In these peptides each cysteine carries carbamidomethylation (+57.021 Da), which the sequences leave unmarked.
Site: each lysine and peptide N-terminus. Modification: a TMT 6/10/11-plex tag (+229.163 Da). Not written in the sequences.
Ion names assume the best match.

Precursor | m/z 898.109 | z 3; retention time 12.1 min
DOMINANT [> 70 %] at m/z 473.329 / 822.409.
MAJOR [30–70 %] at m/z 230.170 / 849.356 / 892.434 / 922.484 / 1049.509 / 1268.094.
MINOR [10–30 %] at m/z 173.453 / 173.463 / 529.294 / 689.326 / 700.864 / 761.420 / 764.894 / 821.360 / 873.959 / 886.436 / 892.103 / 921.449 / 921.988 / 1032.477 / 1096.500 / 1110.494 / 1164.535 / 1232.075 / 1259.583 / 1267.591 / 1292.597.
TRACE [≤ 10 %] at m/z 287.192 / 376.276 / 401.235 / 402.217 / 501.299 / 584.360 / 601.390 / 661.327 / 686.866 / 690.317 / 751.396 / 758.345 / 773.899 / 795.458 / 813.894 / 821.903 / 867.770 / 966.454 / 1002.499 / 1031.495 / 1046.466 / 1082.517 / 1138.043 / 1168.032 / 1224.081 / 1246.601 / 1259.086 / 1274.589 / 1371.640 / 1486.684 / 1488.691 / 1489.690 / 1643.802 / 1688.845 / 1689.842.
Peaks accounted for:
| m/z | ion |
|---|---|
| 230.170 | whole tag |
| 287.192 | b1+ |
| 376.276 | y1+ |
| 401.235 | b2+ |
| 473.329 | y2+ |
| 501.299 | a3+ |
| 529.294 | b3+ |
| 584.360 | y3-NH3+ |
| 601.390 | y3+ |
| 661.327 | a4+ |
| 689.326 | b4+ |
| 700.864 | b8++ |
| 761.420 | y4+ |
| 764.894 | b9++ |
| 795.458 | int(PPKQN(deam)) |
| 813.894 | b10-NH3++ |
| 821.360 | a5+ |
| 822.409 | b10++ |
| 849.356 | b5+ |
| 873.959 | y10++ |
| 886.436 | b11++ |
| 892.103 | precursor-H2O+++ |
| 892.434 | precursor-NH3+++ |
| 921.449 | y5+ |
| 922.484 | y11++ |
| 966.454 | b12++ |
| 1002.499 | y12++ |
| 1032.477 | y6-NH3+ |
| 1046.466 | b13++ |
| 1049.509 | y6+ |
| 1082.517 | y13++ |
| 1110.494 | b14++ |
| 1164.535 | y7+ |
| 1292.597 | y8+ |
| 1643.802 | b10+ |
Potential peptides: {"GNQCCPPKQN(deam)QCCQPK": 0.99}
Mods: deamidation on N10; Elemental formula: C101[13C]12H185N30[15N]3O34S4; Monoisotopic mass: 2691.2958 Da; Intensity explained: 73%; Source protein: Sperm mitochondrial-associated cysteine-rich protein (SMCP, P49901); Protein positions: 31-46; Neutral mass: 2691.305 Da; Order not fixed by the main ion series: P7-K8

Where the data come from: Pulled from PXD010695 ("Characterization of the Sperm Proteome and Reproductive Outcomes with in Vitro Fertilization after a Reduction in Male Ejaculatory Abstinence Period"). Sample: Homo sapiens. Sample details: material: sperm from semen; clinical group: normal. Digestion: trypsin. Precursors were fragmented using HCD; instrument: Orbitrap Fusion.